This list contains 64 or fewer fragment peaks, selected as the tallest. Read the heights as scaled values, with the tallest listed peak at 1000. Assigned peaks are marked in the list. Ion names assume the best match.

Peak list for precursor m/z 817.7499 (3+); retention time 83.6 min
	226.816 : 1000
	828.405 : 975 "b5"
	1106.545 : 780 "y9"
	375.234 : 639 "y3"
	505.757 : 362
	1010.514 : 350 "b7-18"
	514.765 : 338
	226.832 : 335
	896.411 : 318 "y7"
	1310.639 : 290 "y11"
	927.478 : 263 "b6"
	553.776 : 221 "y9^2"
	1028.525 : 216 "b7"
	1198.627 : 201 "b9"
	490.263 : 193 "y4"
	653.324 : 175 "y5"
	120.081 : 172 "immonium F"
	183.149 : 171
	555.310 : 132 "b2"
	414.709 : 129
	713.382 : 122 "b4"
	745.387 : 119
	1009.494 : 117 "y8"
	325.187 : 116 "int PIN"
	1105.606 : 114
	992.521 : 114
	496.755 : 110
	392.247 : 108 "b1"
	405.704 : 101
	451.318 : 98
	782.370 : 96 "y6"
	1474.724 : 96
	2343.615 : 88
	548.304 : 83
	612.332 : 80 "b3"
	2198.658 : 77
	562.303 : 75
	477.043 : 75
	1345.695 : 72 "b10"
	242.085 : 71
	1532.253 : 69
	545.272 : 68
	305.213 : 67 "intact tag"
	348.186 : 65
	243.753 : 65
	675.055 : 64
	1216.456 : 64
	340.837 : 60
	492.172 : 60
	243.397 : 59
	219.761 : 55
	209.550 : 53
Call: (tmtpro)-SYGTDVTLGFPINEYN(deam)SLR
P(correct): 0.99
Alternatives: none in contention
Calculated monoisotopic mass: 2450.2290 Da
Explained intensity: 57%
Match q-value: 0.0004
Precursor neutral mass: 2450.228 Da
Residues whose order the peaks leave open: S17-R19

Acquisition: Enzymatic digestion was performed using trypsin. Spectra from Orbitrap Fusion Lumos.